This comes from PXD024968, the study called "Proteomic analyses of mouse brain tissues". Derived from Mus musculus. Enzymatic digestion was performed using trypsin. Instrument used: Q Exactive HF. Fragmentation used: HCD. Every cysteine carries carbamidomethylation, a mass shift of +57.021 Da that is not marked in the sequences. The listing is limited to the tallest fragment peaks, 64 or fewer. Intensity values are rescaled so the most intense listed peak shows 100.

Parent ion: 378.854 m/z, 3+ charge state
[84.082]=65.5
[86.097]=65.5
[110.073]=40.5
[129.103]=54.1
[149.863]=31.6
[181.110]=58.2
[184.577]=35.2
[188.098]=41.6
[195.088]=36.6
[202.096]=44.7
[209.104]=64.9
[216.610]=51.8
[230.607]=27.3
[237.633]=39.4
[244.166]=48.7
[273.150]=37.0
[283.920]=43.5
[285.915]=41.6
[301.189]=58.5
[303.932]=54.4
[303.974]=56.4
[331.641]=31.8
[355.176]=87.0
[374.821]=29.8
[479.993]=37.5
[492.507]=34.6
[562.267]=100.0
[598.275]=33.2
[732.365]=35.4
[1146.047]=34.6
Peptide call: AHGHGICTGPK (50%) or AHGHGLCTGPK (50%)
I/L variants: identical fragment masses.
Precursor neutral mass: 1133.540 Da
Explained peaks for the first candidate: 244.17 is y2; 301.19 is y3; 562.27 is y5; 732.37 is y7; 355.18 is y10+++; 209.10 is b2; 202.10 is b4++; 230.61 is b5++; 129.10 is y1-H2O; 181.11 is a2; 84.08 is imm(K-NH3); 86.10 is imm(L/I); 110.07 is imm(H)